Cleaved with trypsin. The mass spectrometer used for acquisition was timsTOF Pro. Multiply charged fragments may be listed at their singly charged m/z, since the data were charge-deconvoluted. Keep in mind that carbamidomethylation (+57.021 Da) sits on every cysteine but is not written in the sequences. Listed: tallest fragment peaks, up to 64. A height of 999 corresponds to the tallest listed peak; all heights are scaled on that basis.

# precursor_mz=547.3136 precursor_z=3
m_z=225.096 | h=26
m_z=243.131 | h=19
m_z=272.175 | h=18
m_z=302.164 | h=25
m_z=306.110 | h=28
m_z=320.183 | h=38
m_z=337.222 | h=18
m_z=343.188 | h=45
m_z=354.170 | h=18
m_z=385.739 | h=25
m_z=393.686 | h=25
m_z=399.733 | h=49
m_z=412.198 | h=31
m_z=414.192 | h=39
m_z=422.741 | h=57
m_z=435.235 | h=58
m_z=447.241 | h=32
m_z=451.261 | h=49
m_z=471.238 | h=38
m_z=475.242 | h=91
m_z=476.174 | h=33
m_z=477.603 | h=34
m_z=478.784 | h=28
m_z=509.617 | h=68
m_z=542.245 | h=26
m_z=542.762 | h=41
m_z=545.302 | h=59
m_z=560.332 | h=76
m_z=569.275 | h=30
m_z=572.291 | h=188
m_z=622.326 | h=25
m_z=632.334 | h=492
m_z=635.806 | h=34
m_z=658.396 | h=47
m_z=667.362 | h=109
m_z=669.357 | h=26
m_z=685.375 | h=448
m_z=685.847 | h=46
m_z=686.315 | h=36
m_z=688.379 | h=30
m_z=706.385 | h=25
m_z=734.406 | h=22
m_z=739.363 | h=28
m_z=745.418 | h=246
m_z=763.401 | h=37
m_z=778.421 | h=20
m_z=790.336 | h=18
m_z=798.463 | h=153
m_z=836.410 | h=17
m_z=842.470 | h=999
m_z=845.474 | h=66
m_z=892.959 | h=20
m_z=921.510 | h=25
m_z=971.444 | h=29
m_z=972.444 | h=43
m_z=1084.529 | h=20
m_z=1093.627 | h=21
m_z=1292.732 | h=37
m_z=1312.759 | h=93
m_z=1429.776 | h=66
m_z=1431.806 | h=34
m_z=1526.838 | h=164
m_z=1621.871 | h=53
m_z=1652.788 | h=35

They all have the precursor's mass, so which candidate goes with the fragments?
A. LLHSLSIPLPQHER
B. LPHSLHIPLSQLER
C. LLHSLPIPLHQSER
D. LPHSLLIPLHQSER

Candidate B. Matched b and y ions by option: 3 for A, 12 for B, 2 for C and 4 for D.

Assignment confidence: 0.98
Fragment matches: {"y4": 545.302, "y5": 632.334, "y6": 745.418, "y7": 842.470, "y11": 1292.732, "y12": 1429.776, "y13": 1526.838, "y13³⁺": 509.617, "b4": 435.235, "b6": 685.375, "b6²⁺": 343.188, "b7": 798.463, "b7²⁺": 399.733, "y12-H2O²⁺": 706.385, "b6-H2O": 667.362, "HS internal": 225.096, "LE internal": 243.131, "SLHI internal": 451.261, "HSLH internal": 475.242, "PHSLH internal": 572.291}